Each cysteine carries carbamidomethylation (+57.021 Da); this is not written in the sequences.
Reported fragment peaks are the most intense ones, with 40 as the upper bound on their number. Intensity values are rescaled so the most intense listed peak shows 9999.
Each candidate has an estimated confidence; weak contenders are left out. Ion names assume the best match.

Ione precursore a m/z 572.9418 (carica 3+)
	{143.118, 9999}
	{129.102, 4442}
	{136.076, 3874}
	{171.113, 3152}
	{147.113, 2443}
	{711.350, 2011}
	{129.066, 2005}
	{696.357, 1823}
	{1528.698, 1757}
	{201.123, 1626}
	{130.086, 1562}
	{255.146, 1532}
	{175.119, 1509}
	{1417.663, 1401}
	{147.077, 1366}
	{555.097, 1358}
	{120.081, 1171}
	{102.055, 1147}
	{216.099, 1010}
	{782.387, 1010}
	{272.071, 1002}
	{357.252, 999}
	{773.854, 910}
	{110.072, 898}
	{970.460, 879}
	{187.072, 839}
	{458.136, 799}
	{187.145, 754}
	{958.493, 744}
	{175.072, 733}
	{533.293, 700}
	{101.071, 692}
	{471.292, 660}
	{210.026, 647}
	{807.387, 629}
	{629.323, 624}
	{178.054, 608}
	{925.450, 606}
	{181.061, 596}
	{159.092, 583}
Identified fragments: 147.113 (y1), 357.252 (y3), 471.292 (y4), 958.493 (y8), 629.323 (y11++), 1417.663 (y12), 773.854 (y13++), 171.113 (b2), 129.102 (y1-H2O), 130.086 (y1-NH3), 1528.698 (y13-H2O), 143.118 (a2), 102.055 (imm. E)
Sequence: AVECGELDKEDNPLK
Reliability: 99%
Other possibilities: nothing close
Modifications: only the fixed ones
Molecular formula: C71H117N19O28S
Calculated monoisotopic mass: 1715.8036 Da
Share of listed intensity explained: 49%
Bonds covered: 7 of 14
Precursor neutral mass: 1715.804 Da
Residues whose order the peaks leave open: A1-V2, G5-L7, D8-D11, P13-L14

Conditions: Digestion of the proteins employed trypsin. Source instrument: Orbitrap Fusion. Peaks come from MaxQuant's processed lists, in which most multiply charged fragments are given as 1+.